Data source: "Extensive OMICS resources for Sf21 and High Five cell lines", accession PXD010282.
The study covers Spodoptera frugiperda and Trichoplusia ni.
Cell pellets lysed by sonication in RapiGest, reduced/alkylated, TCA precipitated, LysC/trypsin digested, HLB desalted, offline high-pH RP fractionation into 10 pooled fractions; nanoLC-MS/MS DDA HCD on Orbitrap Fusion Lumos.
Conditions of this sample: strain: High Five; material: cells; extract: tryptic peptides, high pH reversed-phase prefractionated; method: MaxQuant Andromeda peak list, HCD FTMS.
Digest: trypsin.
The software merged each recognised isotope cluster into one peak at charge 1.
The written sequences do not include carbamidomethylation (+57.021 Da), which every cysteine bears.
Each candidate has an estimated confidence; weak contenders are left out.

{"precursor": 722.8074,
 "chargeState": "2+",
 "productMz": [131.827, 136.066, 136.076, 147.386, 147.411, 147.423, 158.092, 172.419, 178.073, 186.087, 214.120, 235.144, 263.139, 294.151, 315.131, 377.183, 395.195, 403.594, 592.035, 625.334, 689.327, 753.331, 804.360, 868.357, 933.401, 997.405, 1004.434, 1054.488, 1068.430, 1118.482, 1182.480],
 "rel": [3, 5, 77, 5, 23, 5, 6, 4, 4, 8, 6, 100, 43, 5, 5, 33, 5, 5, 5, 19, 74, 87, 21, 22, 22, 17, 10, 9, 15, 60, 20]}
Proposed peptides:
  YVNAEDPNM[+15.9949]TM[+15.9949]K: 99%
Mods: oxidation on M9 and oxidation on M11
Formula: C59H93N15O23S2
Theoretical neutral mass: 1443.6010 Da
Precursor error: -0.5 ppm
Cleavages seen: 7 of 11
Source protein: NADH-ubiquinone oxidoreductase subunit 8-like (LOC113494795, A0A7E5VL98)
Protein positions: 50-61
Organism: Trichoplusia ni
Peaks accounted for:
m/z 294.15: y(2)
m/z 395.20: y(3)
m/z 753.33: y(6)
m/z 868.36: y(7)
m/z 997.41: y(8)
m/z 1068.43: y(9)
m/z 1182.48: y(10)
m/z 263.14: b(2)
m/z 377.18: b(3)
m/z 689.33: y(6)-CH4SO
m/z 804.36: y(7)-CH4SO
m/z 933.40: y(8)-CH4SO
m/z 1004.43: y(9)-CH4SO
m/z 1118.48: y(10)-CH4SO
m/z 235.14: a(2)
m/z 158.09: NA-CO internal
m/z 186.09: NA internal
m/z 214.12: VN internal
m/z 315.13: NAE internal
m/z 136.08: Imm-Y